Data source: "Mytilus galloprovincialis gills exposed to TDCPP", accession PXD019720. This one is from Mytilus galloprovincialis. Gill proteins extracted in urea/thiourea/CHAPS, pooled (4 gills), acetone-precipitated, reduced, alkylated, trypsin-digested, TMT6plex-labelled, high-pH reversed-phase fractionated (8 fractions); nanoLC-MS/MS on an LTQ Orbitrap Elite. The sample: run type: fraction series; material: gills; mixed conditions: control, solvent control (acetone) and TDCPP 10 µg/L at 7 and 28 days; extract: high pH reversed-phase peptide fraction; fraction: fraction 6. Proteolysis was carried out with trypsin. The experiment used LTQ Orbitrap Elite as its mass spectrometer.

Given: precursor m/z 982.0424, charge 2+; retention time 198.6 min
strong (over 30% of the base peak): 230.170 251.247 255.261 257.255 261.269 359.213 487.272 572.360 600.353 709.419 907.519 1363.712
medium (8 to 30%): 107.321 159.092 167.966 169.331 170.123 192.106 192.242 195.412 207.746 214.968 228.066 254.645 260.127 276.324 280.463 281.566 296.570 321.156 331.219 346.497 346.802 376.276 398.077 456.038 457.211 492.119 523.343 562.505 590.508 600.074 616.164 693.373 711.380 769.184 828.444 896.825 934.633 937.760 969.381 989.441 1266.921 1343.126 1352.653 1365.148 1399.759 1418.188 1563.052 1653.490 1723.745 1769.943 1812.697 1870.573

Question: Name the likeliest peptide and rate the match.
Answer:
  [+229.1629]-EQLPMIDPTWFK[+229.1629] - very strong, 99%

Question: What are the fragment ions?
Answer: 159.092 (Imm-W) | 230.170 (intact tag) | 331.219 (a1) | 359.213 (b1) | 376.276 (y1) | 457.211 (internal PMID) | 487.272 (b2) | 523.343 (y2) | 572.360 (a3) | 600.353 (b3) | 709.419 (y3) | 828.444 (b5) | 907.519 (y5) | 1363.712 (y9)

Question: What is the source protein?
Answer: Uncharacterized protein (MGAL_10B045587, A0A8B6D2K8), residues 243 to 254.

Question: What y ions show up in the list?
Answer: y1, y2, y3, y5 and y9.

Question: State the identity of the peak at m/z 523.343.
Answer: At m/z 523.343: y2, corresponding to the last 2 residues (FK), charge 1+.

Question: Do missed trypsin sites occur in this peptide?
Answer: No site was missed.